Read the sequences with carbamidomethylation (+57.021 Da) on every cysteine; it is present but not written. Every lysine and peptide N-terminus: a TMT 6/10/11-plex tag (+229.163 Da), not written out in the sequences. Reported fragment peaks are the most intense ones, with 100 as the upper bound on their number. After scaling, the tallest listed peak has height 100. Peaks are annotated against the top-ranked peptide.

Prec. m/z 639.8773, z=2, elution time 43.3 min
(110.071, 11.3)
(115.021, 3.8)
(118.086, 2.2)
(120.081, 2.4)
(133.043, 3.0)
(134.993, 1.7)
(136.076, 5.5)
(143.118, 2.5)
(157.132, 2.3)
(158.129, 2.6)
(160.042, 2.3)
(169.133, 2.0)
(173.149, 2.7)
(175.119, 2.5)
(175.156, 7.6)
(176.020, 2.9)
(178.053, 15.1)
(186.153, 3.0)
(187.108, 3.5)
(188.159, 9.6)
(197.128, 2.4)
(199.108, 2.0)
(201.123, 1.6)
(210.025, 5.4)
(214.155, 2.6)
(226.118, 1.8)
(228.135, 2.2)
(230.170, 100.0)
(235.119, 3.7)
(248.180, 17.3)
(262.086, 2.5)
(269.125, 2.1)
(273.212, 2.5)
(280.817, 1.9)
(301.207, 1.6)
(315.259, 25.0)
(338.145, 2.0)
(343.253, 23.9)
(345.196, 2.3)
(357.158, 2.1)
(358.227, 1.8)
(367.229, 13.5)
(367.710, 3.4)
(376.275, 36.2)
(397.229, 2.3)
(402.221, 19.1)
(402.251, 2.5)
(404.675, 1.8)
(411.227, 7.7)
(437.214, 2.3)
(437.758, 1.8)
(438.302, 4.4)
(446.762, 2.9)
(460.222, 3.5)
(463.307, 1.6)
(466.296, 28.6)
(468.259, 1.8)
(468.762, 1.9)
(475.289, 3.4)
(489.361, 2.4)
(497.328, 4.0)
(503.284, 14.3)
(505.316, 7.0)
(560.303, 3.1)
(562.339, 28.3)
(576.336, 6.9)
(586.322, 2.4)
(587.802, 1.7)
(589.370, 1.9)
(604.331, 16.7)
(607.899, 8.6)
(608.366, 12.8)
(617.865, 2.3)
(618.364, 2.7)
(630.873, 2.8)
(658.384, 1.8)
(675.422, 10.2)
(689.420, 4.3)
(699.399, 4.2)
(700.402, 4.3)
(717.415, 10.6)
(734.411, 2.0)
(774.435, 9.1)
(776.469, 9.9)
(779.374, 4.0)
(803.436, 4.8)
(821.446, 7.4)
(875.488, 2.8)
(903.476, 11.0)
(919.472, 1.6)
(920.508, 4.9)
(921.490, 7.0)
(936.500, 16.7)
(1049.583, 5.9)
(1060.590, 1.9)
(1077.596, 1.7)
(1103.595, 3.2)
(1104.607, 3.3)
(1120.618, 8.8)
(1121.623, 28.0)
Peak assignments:
y1 +K	376.275
y2 +E	505.316
y3 +G	562.339
y4 +L	675.422
y5 +T	776.469
y6 +C	936.500
b1 +I	343.253
b2 +C	503.284
b3 +T	604.331
b4 +L	717.415
b5 +G	774.435
b6 +E	903.476
y6-NH3	919.472
b3-H2O	586.322
b4-H2O	699.399
a1	315.259
a2	475.289
a3	576.336
a4	689.420
a6	875.488
precursor-H2O++	630.873
immonium C(cam)	133.043
whole tag	230.170
Potential peptides:
#1 ICTLGEK - 50%
#2 LCTLGEK - 50%
These differ only by I and L, which have the same mass.
Neutral mass: 1277.740 Da

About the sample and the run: Enzyme used for proteolysis: trypsin.